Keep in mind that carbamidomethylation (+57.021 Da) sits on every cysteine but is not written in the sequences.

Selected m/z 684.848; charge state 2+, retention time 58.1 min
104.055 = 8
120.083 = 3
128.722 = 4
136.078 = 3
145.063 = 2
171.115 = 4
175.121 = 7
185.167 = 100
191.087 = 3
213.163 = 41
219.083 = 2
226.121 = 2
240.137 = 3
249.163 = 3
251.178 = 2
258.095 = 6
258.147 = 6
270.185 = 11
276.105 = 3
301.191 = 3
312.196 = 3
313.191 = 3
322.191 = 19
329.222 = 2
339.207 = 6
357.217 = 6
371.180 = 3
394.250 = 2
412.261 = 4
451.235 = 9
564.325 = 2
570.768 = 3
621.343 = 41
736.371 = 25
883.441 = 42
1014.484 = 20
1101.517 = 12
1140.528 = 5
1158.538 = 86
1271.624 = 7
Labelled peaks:
  1158.538 y9
  339.207 b3 +LPQ
  1140.528 y9-H2O
  570.768 y9-H2O 2+
  104.055 immonium M
  120.083 immonium F
Proposed peptide: LPQFTPEMFMK
Chance of being right: 60%
Observed mass: 1367.681 Da

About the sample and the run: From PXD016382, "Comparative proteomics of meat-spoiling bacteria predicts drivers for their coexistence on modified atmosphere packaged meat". Sample conditions: material: bacterial cells; medium: meat simulation medium; time: exponential growth phase. The sample was digested using trypsin. Acquisition: HCD on Q Exactive HF-X.